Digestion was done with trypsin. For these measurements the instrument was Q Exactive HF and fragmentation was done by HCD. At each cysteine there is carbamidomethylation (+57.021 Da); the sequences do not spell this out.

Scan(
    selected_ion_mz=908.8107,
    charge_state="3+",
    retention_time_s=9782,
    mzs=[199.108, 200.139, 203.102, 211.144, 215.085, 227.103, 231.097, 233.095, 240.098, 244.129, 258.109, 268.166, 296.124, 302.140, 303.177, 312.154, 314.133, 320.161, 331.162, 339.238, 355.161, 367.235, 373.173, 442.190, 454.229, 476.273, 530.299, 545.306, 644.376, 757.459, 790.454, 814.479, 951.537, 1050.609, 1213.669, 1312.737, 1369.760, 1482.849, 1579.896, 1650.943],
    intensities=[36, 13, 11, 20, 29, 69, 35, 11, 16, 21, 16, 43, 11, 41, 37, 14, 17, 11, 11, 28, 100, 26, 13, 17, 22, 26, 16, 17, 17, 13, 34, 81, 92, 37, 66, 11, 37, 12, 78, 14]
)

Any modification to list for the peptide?
No, none.

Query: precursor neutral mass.
M = (m/z − 1.00728) × 3 = 2723.410 Da.

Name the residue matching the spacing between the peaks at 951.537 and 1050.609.
The gap is 99.072, which matches valine (V), residue mass 99.068.

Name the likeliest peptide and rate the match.
MTSPEQVTEAAPLGVYVHGLVLEGAR
Estimated confidence: 99%

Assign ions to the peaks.
- 199.108: PE-CO internal
- 203.102: TE-CO internal
- 211.144: PL internal
- 215.085: b2-H2O
- 227.103: PE internal
- 231.097: TE internal
- 233.095: b2
- 240.098: EQ-H2O internal
- 258.109: EQ internal
- 268.166: PLG internal
- 296.124: SPE-H2O internal
- 303.177: y3
- 314.133: SPE internal
- 320.161: GVY internal
- 355.161: PEQ internal
- 367.235: PLGV internal
- 373.173: TEAA internal
- 454.229: PEQV internal
- 476.273: y9 2+
- 530.299: PLGVY internal
- 545.306: y5
- 644.376: y6
- 757.459: y7
- 790.454: y15 2+
- 814.479: y8
- 951.537: y9
- 1050.609: y10
- 1213.669: y11
- 1312.737: y12
- 1369.760: y13
- 1482.849: y14
- 1579.896: y15
- 1650.943: y16

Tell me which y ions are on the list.
y3, y5, y6, y7, y8, y9, y10, y11, y12, y13, y14, y15 and y16.

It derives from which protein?
Dynein alpha chain, flagellar outer arm (ODA11, Q39610), residues 4388 to 4413 (other genes whose proteins hold it: 1).

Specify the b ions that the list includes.
b2.